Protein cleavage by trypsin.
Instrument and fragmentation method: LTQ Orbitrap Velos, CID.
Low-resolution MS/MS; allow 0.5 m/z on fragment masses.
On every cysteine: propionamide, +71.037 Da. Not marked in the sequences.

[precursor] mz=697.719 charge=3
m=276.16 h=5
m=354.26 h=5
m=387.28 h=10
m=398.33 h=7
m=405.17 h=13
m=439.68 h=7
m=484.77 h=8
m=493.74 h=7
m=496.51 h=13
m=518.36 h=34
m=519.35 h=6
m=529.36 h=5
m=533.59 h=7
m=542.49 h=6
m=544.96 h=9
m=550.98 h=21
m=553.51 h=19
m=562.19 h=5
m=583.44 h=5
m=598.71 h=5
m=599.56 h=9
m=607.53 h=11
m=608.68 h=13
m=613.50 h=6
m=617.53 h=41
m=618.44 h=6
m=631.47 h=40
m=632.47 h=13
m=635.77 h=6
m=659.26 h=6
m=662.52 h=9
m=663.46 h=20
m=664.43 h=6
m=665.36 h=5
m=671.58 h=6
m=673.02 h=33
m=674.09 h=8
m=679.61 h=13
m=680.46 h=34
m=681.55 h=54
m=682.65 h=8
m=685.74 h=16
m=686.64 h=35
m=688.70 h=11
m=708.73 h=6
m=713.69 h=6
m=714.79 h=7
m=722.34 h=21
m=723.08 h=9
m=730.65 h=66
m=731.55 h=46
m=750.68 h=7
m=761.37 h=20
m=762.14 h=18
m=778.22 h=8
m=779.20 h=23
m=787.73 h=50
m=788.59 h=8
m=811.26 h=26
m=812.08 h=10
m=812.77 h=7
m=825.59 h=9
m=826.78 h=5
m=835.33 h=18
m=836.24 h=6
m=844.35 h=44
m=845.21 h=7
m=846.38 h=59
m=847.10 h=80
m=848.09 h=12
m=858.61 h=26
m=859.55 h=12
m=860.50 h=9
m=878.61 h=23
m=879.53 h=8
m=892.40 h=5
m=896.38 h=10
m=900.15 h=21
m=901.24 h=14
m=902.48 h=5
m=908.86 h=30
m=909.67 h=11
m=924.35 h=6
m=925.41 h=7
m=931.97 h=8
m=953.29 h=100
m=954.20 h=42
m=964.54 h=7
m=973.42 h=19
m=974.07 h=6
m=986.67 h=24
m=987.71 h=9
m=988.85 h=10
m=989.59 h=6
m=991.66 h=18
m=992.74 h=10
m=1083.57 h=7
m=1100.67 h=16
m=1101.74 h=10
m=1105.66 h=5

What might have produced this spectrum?
IVEHIASQLNQQVILEEK [99%]

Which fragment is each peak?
{"y2": 276.16, "y3-H2O": 387.28, "y3": 405.17, "b9++": 496.51, "y4": 518.36, "y4 isotope": 519.35, "y9++": 550.98, "b10++": 553.51, "y10++": 607.53, "y5-H2O": 613.50, "b11++": 617.53, "y5": 631.47, "y5 isotope": 632.47, "b6": 663.46, "b6 isotope": 664.43, "y11++": 671.58, "b12++": 681.55, "y6": 730.65, "b14++": 787.73, "b15++": 844.35, "y7": 858.61, "y7 isotope": 859.55, "b8": 878.61, "b8 isotope": 879.53, "b16++": 908.86, "b17++": 973.42, "y8": 986.67, "y8 isotope": 987.71, "y17++": 989.59, "b9": 991.66, "b9 isotope": 992.74, "y9": 1100.67, "y9 isotope": 1101.74, "b10": 1105.66}

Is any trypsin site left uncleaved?
Missed cleavages: none.

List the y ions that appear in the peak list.
y2, y3, y4, y5, y6, y7, y8, y9, y10, y11 and y17.

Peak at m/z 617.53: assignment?
The peak at m/z 617.53 is the ion b11++, which here means the first 11 residues (IVEHIASQLNQ), charge 2+.